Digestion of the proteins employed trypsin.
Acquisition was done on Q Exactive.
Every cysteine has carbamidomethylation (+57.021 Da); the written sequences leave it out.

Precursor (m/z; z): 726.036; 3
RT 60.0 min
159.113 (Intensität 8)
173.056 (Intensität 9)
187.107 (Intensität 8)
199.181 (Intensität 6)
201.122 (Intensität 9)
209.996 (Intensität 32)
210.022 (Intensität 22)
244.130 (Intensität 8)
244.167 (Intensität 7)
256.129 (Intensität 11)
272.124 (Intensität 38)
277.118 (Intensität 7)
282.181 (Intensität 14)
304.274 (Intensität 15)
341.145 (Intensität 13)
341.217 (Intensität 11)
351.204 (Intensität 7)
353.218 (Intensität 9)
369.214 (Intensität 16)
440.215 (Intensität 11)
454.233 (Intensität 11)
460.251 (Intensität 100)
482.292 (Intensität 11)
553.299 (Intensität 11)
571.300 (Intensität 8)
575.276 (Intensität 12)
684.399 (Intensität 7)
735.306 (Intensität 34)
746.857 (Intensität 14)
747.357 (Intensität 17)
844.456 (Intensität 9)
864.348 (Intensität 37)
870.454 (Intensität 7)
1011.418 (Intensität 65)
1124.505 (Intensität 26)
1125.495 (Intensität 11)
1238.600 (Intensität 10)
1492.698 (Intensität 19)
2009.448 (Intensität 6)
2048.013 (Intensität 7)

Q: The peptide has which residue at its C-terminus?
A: Arginine, symbol R.

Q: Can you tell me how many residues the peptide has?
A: It has 20 residues.

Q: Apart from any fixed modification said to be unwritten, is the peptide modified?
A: No reportable modification.

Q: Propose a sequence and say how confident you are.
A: {"DGVLSVLPGTLLFECDPTSR": 0.99}

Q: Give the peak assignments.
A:
- 159.113: int(SV-CO)
- 173.056: b2
- 187.107: int(SV)
- 201.122: int(LS)
- 244.130: a3
- 256.129: int(PGT)
- 272.124: b3
- 277.118: int(FE)
- 369.214: int(LPGT)
- 454.233: b5-H2O
- 460.251: y4
- 553.299: b6-H2O
- 575.276: y5
- 684.399: b7
- 735.306: y6
- 746.857: y13++
- 747.357: y13++ iso1
- 864.348: y7
- 1011.418: y8
- 1124.505: y9
- 1492.698: y13

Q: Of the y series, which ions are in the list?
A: y4, y5, y6, y7, y8, y9 and y13.

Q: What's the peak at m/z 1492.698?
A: mz=1492.698; ion=y13; description=the last 13 residues (PGTLLFECDPTSR), charge 1+

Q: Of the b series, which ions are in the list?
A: b2, b3 and b7.

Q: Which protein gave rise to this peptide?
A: Transmembrane protein (TGGT1_253370, S7ULP2), residues 83 to 102.